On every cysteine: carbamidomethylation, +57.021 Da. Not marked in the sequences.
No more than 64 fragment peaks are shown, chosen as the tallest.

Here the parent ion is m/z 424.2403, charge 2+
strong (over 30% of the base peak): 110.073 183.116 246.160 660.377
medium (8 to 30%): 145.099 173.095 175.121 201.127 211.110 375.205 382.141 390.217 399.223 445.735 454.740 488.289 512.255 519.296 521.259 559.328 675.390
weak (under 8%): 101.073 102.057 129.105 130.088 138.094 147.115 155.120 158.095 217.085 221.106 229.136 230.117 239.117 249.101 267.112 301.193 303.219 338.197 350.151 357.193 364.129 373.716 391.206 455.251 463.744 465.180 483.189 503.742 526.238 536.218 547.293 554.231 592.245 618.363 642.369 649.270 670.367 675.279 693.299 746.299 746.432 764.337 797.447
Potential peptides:
1. TAGVTDRK 99%
Modifications: none | Molecular formula: C34H62N12O13 | Mass error: +11.9 ppm | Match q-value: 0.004 | Order not fixed by the main ion series: T5-D6
Fragment ions:
m/z 675.390: y6
m/z 145.099: a2
m/z 173.095: b2
m/z 519.296: y4
m/z 230.117: b3
m/z 129.105: y1-H2O
m/z 338.197: y6²⁺
m/z 373.716: y7²⁺
m/z 303.219: y2
m/z 618.363: y5
m/z 147.115: y1
m/z 746.432: y7
m/z 130.088: y1-NH3

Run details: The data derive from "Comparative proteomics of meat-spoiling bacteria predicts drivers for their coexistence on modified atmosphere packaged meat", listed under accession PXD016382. Digestion was done with trypsin. The instrument was Q Exactive HF-X, and the fragmentation method was HCD.